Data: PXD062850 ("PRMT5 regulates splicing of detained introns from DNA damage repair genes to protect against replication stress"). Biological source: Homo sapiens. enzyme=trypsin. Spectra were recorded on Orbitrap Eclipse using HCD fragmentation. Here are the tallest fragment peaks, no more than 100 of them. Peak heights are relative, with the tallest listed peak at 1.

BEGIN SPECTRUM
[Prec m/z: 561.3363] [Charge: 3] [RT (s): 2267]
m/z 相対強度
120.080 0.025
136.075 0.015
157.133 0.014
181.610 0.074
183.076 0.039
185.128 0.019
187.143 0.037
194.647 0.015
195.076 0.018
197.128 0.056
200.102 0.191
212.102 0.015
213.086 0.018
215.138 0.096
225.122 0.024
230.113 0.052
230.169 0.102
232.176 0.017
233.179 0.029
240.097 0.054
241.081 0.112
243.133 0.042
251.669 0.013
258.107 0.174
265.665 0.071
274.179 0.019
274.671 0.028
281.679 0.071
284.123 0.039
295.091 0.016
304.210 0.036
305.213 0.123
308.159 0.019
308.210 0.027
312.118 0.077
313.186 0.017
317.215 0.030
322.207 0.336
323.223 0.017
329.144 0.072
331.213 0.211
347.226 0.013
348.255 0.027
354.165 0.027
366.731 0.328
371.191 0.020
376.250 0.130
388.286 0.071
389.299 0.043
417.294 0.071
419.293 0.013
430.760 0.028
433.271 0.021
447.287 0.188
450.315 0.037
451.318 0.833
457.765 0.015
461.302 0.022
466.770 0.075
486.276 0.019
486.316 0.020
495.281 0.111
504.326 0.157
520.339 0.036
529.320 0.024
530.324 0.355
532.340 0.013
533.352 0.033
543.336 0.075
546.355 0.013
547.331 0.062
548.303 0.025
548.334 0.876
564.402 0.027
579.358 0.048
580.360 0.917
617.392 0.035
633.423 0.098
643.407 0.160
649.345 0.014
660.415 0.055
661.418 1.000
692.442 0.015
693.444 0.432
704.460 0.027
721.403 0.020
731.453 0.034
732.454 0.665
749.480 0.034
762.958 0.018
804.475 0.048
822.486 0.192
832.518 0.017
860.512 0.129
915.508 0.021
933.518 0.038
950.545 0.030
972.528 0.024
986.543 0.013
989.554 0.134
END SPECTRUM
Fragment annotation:
451.318	y(1) +K[+304.2071]
580.360	y(2) +E
693.444	y(3) +L
347.226	y(3)^2+
822.486	y(4) +E
950.545	y(5) +Q
376.250	b(1) +[+304.2071]-A
447.287	b(2) +A
548.334	b(3) +T
661.418	b(4) +L
732.454	b(5) +A
860.512	b(6) +Q
989.554	b(7) +E
281.679	y(2)-18^2+
804.475	y(4)-18
933.518	y(5)-17
466.770	y(5)-18^2+
530.324	b(3)-18
643.407	b(4)-18
972.528	b(7)-17
348.255	a(1)
419.293	a(2)
520.339	a(3)
633.423	a(4)
704.460	a(5)
832.518	a(6)
157.133	LA-28 internal
185.128	LA internal
187.143	TL-28 internal
197.128	TL-18 internal
200.102	AQ internal
215.138	TL internal
225.122	EL-18 internal
230.113	QE-28 internal
240.097	QE-18 internal
243.133	EL internal
258.107	QE internal
313.186	LAQ internal
329.144	AQE internal
371.191	QEL internal
305.213	whole tag
Match: [+304.2071]-AATLAQELEK[+304.2071] (very high, 99%)
Theoretical neutral mass: 1680.9907 Da; Precursor mass error: -2.2 ppm; Explained intensity: 72%; Organism: Homo sapiens; Neutral mass: 1680.987 Da